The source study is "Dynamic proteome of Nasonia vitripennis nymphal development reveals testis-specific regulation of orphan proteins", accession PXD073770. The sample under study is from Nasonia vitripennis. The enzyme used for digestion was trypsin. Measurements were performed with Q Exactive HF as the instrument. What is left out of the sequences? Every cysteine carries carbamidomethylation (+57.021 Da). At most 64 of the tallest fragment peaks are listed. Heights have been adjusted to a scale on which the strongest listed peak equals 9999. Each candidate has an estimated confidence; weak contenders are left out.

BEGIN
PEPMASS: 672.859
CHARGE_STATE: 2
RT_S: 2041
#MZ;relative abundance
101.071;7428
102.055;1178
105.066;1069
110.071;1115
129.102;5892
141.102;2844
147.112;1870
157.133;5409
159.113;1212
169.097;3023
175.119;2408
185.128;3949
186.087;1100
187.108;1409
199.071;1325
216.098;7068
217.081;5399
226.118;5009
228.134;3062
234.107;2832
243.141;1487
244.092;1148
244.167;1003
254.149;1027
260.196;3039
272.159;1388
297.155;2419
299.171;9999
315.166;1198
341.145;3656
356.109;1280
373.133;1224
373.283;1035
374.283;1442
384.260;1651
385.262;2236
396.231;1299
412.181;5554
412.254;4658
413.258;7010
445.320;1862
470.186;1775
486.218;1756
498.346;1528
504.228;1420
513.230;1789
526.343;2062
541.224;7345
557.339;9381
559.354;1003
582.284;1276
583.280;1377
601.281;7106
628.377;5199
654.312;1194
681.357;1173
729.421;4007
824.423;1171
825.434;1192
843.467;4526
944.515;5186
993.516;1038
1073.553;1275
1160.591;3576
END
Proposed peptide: ALSETNTAPSVVR
How sure: 0.99
Calculated monoisotopic mass: 1343.7045 Da
Intensity explained: 26%
Stretches of unproven order: A1-L2, P9-V12
Fragment annotation: {"imm E": 102.055, "a2": 157.133, "y1": 175.119, "b2": 185.128, "a3": 244.167, "b3-H2O": 254.149, "b3": 272.159, "y5": 557.339, "y6": 628.377, "y7": 729.421, "y8": 843.467, "y9": 944.515, "y10": 1073.553, "y11": 1160.591}